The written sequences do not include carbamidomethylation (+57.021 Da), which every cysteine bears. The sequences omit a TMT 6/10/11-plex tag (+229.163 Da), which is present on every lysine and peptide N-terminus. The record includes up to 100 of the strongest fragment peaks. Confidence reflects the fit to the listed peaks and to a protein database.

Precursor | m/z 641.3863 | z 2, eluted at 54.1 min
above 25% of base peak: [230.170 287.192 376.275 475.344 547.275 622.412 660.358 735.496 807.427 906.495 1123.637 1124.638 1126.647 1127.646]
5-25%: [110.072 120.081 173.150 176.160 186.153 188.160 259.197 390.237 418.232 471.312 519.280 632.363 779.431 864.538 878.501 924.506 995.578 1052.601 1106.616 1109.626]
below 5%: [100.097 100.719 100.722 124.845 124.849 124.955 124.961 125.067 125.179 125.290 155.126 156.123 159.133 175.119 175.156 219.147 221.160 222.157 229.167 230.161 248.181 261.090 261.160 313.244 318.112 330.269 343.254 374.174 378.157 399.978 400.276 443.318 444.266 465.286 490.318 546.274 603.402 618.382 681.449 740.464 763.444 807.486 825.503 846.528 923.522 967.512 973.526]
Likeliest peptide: GMELFVK [99%]
PTMs: only the fixed ones; Formula: C54[13C]8H102N10[15N]2O14S; Calculated mass: 1280.7568 Da; Precursor error: +1.0 ppm; Matched intensity: 67%; Bond coverage: 6 of 6; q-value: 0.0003; Observed mass: 1280.758 Da; Order not fixed by the main ion series: none
Labelled peaks:
immonium F: 120.08
cleaved tag: 230.17
a1: 259.20
internal-ME: 261.09
internal-LF: 261.16
b1: 287.19
internal-MEL: 374.17
y1: 376.28
a2: 390.24
b2: 418.23
y2: 475.34
a3: 519.28
b3: 547.28
y3: 622.41
a4: 632.36
b4: 660.36
y4: 735.50
a5: 779.43
b5: 807.43
y5-H2O: 846.53
y5: 864.54
a6: 878.50
b6: 906.50
y6: 995.58

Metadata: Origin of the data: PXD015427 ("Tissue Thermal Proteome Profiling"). Derived from Rattus norvegicus. Proteins were cut into peptides with trypsin. Mass spectrometer Q Exactive, fragmentation HCD.